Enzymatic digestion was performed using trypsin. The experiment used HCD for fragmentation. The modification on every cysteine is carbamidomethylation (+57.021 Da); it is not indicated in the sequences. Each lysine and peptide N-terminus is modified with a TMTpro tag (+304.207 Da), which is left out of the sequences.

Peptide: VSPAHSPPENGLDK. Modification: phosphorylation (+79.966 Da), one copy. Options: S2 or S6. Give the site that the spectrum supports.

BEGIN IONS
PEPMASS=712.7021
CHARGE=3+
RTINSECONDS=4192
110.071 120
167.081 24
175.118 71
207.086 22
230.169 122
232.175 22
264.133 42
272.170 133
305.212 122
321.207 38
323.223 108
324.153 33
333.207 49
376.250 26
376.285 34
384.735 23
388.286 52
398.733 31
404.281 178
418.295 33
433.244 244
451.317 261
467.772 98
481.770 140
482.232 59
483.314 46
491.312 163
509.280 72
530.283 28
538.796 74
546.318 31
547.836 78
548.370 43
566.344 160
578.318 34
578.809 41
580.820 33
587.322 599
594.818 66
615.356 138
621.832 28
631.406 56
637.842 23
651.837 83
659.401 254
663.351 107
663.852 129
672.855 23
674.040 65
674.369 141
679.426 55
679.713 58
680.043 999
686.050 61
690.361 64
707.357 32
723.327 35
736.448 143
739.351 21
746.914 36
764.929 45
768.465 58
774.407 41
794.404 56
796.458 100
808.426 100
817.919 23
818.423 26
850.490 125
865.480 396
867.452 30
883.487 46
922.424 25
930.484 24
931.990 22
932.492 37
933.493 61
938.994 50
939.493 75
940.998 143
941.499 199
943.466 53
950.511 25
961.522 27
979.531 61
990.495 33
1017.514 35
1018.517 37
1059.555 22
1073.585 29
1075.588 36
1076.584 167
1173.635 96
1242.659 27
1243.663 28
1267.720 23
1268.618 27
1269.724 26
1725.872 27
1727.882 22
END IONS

With the modification at S6, the peptide reads VSPAHS[Phospho]PPENGLDK. The observation of b2 at 491.312, b4 at 659.401 and b5 at 796.458 is consistent with S6 and inconsistent with S2.

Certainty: 0.99
Ions assigned:
precursor-98(3+): 680.043
y8(2+): 587.322
b6-98: 865.480
y1: 451.317
b4: 659.401
b6-98(2+): 433.244
b1: 404.281
y7: 1076.584
b2: 491.312
y2: 566.344
y4: 736.448
b7-98(2+): 481.770
y5: 850.490
intact tag: 305.212
H immonium: 110.071
b5: 796.458
y8: 1173.635
b10-98(2+): 651.837
y7(2+): 538.796
b9-98(2+): 594.818
y10-98(2+): 690.361
y6: 979.531
b6(2+): 482.232
a5: 768.465
a4: 631.406
b13-98(2+): 794.404
y3: 679.426
y12-98(2+): 774.407
y8-17(2+): 578.809
a1: 376.285
y8-18(2+): 578.318
internal PPE: 324.153
b5(2+): 398.733
y9-98 M+1: 1243.663
y9-98(2+): 621.832
y7-17(2+): 530.283
y9-98: 1242.659
y6-18: 961.522
y13-98(2+) M+1: 818.423
y13-98(2+): 817.919
y7-17: 1059.555
y10(2+): 739.351